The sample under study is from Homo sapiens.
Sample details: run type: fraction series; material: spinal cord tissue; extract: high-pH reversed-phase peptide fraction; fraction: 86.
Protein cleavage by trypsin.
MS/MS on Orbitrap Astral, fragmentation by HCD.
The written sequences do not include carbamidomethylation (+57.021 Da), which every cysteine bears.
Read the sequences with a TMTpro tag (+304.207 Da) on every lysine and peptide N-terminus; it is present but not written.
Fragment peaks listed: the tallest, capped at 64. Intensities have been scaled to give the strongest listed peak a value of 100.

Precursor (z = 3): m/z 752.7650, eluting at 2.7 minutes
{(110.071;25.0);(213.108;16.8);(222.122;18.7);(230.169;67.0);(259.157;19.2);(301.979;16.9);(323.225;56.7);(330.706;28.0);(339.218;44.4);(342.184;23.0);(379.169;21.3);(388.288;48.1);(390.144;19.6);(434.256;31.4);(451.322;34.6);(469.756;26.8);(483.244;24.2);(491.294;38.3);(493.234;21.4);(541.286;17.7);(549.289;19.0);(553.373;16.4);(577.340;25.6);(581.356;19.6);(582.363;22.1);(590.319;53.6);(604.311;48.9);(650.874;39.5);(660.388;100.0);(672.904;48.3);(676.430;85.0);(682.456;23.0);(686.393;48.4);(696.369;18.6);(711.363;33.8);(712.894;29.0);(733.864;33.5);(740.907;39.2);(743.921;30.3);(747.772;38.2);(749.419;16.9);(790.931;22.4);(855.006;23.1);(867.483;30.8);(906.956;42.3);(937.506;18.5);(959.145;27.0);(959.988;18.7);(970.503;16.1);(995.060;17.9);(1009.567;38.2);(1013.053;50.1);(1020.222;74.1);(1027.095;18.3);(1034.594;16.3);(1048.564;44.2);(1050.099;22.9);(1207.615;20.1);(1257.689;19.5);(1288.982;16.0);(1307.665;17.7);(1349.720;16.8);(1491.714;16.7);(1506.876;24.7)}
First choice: EDKPIQCTPQK [almost certain, 99%]
Chemical formula: C80[13C]21H169N19[15N]6O29S; Precursor mass error: -1.5 ppm; Cleavages seen: 5 of 10; From protein: Terminal uridylyltransferase 7 (TUT7, Q5VYS8); Protein's organism: Homo sapiens; Precursor neutral mass: 2255.273 Da; Stretches of unproven order: D2-K3, P4-Q6, C7-T8, P9-Q10
Fragment annotation: b1 434.26, y1 451.32, b3++ 491.29, b6++ 660.39, y3 676.43, b8++ 790.93, y5 937.51, y8-H2O 1257.69